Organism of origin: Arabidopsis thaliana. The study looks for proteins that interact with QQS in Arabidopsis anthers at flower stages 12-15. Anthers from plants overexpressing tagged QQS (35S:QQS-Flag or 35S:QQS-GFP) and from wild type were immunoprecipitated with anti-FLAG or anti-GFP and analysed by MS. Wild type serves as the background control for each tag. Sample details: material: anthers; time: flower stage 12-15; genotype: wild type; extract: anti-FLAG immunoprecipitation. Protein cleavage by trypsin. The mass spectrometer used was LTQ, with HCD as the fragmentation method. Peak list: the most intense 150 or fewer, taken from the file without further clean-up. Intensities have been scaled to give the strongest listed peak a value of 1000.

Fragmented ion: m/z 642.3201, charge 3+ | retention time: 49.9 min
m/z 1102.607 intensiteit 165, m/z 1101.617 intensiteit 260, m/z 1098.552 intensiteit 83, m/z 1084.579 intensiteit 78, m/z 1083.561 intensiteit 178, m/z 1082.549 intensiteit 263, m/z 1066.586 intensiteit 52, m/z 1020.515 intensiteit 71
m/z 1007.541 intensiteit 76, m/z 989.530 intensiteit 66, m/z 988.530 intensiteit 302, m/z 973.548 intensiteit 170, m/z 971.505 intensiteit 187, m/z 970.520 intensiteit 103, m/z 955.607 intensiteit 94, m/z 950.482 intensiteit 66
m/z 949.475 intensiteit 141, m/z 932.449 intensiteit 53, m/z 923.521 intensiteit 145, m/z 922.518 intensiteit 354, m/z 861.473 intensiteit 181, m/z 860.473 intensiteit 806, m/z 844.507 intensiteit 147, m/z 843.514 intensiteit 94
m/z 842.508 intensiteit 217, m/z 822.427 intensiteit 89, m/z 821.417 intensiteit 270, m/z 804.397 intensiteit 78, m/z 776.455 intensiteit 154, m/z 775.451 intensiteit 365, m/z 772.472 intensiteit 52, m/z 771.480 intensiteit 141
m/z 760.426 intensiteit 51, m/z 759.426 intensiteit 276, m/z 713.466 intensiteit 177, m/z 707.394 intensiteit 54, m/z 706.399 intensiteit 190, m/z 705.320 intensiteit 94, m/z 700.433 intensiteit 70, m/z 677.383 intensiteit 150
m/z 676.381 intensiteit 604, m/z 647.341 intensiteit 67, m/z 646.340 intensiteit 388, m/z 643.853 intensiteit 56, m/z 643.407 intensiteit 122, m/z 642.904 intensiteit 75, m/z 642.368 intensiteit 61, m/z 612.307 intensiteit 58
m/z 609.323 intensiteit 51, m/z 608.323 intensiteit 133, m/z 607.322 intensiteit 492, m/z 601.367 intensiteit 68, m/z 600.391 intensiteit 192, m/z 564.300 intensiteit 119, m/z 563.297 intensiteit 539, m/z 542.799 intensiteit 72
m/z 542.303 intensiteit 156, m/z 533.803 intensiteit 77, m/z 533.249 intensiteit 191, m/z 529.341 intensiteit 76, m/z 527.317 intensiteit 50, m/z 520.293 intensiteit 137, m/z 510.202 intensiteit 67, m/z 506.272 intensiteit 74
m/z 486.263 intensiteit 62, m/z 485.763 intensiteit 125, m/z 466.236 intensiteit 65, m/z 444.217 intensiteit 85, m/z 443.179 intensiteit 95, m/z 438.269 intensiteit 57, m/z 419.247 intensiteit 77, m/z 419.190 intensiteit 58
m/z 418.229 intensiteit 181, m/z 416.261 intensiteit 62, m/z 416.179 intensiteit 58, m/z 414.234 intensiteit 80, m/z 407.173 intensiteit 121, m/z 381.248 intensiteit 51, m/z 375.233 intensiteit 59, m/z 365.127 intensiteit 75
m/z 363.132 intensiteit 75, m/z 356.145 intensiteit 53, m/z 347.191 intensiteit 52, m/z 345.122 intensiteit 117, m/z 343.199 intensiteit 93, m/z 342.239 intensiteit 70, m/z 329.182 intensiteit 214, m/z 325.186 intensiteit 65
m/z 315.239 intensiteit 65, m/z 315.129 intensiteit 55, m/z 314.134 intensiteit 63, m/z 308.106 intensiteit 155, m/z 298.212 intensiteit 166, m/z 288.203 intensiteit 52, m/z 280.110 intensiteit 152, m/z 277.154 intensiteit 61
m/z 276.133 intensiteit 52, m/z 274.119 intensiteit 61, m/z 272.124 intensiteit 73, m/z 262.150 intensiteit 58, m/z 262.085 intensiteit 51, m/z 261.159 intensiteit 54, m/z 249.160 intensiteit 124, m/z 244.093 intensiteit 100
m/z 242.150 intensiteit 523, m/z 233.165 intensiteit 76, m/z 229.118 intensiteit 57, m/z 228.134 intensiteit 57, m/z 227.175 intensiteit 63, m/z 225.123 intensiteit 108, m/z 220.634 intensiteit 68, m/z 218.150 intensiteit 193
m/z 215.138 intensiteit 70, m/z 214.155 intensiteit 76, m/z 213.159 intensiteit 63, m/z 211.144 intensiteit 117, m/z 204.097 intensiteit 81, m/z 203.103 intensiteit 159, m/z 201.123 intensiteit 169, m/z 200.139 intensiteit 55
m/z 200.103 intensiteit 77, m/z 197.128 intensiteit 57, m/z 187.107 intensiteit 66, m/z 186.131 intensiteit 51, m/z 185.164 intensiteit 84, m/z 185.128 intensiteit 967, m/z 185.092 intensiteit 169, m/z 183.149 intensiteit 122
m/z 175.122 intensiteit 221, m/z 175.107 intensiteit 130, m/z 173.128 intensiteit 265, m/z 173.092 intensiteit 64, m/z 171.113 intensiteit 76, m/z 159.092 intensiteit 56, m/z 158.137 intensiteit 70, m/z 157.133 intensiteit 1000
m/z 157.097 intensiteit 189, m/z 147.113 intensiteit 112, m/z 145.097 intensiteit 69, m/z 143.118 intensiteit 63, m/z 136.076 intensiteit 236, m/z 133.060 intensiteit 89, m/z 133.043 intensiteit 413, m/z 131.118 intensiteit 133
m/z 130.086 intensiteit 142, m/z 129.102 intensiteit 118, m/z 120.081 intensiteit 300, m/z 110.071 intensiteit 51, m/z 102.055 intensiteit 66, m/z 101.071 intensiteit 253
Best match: IGDGSFQVTAQDVSTMIR [90%]
Formula: C81H133N23O29S
Precursor mass error: +1.3 ppm
Cleavages seen: 12 of 17
Neutral mass: 1923.938 Da
Termini: one end was not made by the enzyme
Order taken from the database: I1-G2, D3-Q7
Assignments:
mz,ion
101.071,imm Q
120.081,imm F
143.118,a2
171.113,b2
175.122,y1
288.203,y2
419.247,y3
466.236,y8-H2O²⁺
520.293,y4
607.322,y5
608.323,y5 isotope
609.323,y5 2nd isotope
705.320,b7
706.399,y6
804.397,b8
821.417,y7
822.427,y7 isotope
932.449,y8-NH3
949.475,y8
950.482,y8 isotope
1020.515,y9